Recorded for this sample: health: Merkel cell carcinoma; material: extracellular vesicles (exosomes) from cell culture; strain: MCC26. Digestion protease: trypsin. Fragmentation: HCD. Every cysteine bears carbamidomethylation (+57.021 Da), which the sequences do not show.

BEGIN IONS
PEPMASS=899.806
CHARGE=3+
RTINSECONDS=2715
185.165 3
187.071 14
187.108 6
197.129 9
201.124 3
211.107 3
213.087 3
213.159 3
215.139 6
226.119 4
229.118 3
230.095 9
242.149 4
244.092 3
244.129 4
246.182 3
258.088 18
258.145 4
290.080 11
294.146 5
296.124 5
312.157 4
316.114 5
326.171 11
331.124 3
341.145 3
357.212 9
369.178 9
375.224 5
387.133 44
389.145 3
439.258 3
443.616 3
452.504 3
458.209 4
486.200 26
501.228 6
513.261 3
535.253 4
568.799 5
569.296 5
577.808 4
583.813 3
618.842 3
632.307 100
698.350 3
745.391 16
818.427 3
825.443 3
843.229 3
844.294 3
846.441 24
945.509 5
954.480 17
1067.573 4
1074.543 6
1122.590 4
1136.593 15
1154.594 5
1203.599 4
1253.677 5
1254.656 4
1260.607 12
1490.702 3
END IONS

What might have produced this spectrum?
GLSQDKPVEISVLAGEEVTLPCEVK
Probability correct: 99%

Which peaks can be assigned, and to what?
{"185.165": "int. VL-CO", "187.071": "int. GE", "187.108": "int. SV", "197.129": "int. PV", "201.124": "int. LS", "211.107": "int. VE-H2O", "213.159": "int. VL", "215.139": "int. TL", "229.118": "int. VE", "230.095": "int. PC-CO", "242.149": "int. LAG", "244.092": "int. QD", "244.129": "int. DK", "246.182": "y2", "258.088": "int. PC", "258.145": "b3", "290.080": "int. CE", "316.114": "int. GEE", "326.171": "int. PVE", "331.124": "int. SQD", "357.212": "y3-H2O", "369.178": "b4-NH3", "375.224": "y3", "387.133": "int. PCE", "439.258": "int. PVEI", "486.200": "int. PCEV", "501.228": "b5", "535.253": "y4", "568.799": "b11-H2O^2", "569.296": "b11-NH3^2", "577.808": "b11^2", "632.307": "y5", "745.391": "y6", "825.443": "b8", "846.441": "y7", "945.509": "y8", "954.480": "b9", "1067.573": "b10", "1074.543": "y9", "1136.593": "b11-H2O", "1154.594": "b11", "1203.599": "y10", "1253.677": "b12", "1260.607": "y11"}

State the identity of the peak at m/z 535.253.
m/z 535.253 corresponds to y4, i.e. the last 4 residues (CEVK), charge 1+.

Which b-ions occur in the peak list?
b3, b5, b8, b9, b10, b11 and b12.